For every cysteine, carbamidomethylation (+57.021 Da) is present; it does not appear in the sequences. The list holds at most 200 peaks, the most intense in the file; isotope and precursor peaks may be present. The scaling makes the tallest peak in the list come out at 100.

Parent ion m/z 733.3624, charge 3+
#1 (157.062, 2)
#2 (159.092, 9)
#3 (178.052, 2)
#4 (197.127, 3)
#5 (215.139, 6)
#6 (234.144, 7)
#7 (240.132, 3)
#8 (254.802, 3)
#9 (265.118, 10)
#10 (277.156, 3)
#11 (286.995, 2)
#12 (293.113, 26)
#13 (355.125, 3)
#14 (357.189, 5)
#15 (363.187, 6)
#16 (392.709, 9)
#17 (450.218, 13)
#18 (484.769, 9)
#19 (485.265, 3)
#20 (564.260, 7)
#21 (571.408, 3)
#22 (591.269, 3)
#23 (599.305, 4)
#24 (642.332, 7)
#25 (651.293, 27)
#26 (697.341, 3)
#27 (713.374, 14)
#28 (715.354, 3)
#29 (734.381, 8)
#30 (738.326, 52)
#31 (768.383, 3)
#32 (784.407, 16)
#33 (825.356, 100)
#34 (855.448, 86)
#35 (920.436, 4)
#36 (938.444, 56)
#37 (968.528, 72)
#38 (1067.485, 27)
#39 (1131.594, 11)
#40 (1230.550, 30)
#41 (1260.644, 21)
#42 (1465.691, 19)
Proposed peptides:
1. KQWAQAAAIYELSSSNSESK [near certain]
Monoisotopic mass: 2197.0651 Da
Matched intensity: 90%
Bond coverage: 14 of 19
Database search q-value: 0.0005
Organism: Flavobacterium johnsoniae
Precursor neutral mass: 2197.065 Da
Explained peaks:
imm(W) 159.092
y2 234.144
b2-NH3 240.132
int. YE-CO 265.118
int. IY 277.156
int. YE 293.113
b6^2 357.189
y3 363.187
b7^2 392.709
y4 450.218
b9^2 484.769
y5 564.260
b5 642.332
y6 651.293
b6 713.374
y7 738.326
b7 784.407
y8 825.356
b8 855.448
y9-H2O 920.436
y9 938.444
b9 968.528
y10 1067.485
b10 1131.594
y11 1230.550
b11 1260.644

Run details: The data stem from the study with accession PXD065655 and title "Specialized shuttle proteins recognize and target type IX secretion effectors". Species: Flavobacterium johnsoniae. Enzyme used for proteolysis: trypsin. Which instrument? Q Exactive Plus. These are deconvoluted peaks, so an ion of higher charge, the precursor included, can appear at its 1+ m/z.